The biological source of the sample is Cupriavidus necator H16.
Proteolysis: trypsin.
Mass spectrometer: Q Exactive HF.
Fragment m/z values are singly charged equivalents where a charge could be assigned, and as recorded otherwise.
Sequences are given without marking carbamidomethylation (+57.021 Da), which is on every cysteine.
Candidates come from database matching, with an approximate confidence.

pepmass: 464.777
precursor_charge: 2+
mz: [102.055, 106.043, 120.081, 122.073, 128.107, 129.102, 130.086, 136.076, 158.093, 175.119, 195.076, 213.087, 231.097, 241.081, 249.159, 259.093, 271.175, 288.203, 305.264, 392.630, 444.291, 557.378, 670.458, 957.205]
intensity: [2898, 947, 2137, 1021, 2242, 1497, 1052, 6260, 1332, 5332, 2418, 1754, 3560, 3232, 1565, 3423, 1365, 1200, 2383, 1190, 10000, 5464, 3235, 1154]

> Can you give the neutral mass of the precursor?
The m/z less the proton mass (1.00728), all multiplied by 2, is 927.539 Da.

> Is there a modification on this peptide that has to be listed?
No, nothing to report.

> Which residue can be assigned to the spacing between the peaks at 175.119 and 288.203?
Observed 113.084, residue mass 113.084, matched to leucine or isoleucine (L/I).

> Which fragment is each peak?
175.119 y1; 288.203 y2; 444.291 y4; 557.378 y5; 670.458 y6; 259.093 b2; 158.093 y1-NH3; 271.175 y2-NH3; 241.081 b2-H2O; 102.055 a1; 231.097 a2

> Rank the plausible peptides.
1. EEILGVLR (0.99)

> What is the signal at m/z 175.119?
What appears at m/z 175.119 is y1, namely the last residue (R), charge 1+.